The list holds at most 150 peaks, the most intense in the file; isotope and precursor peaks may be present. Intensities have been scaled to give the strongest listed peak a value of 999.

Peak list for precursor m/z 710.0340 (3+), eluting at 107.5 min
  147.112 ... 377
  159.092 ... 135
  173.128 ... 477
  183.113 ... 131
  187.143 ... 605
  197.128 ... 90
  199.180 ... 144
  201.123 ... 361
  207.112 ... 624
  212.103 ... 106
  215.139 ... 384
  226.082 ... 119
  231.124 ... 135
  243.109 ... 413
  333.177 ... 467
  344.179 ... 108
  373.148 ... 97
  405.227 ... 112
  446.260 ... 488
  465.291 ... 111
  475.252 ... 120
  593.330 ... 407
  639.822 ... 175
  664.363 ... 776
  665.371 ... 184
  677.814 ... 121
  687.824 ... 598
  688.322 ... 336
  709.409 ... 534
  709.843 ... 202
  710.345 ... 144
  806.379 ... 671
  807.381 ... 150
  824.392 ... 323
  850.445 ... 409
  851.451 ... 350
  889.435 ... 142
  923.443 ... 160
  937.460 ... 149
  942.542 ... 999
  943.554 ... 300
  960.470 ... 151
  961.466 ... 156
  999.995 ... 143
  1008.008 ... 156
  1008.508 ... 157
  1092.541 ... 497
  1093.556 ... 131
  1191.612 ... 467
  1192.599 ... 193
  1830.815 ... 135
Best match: LSENDKHIVNQWAFIGEK
Probability correct: 0.99
Competing matches: n/a
Modifications: none | Chemical formula: C96H146N26O29 | Mass error: +2.5 ppm | Explained intensity: 53% | Backbone bonds with an ion: 11 of 17 | Source protein: Mevalonate kinase (ERG12, P07277) | Taxon: Saccharomyces cerevisiae
Fragment matches:
y1	147.112
y3	333.177
y4	446.260
y5	593.330
y6	664.363
y7	850.445
y9	1092.541
y10	1191.612
y17++	1008.008
b2	201.123
b7	824.392
b8	937.460
b11++	639.822
y8-NH3	961.466
b2-H2O	183.113
b7-H2O	806.379
a2	173.128
int(NQ)	243.109
immonium W	159.092
y6 M+1	665.371
b7-H2O M+1	807.381
y7 M+1	851.451
y17++ M+1	1008.508

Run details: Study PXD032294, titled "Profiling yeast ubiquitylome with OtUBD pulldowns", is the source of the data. Biological source: Saccharomyces cerevisiae. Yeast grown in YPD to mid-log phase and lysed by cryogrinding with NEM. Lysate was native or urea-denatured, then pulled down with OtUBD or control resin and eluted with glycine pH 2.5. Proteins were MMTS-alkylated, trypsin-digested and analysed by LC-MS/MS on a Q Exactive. Recorded for this sample: material: whole cell lysate, affinity pulldown eluate; medium: YPD; time: mid-exponential phase. Enzyme: trypsin. What were the spectra measured on? Q Exactive.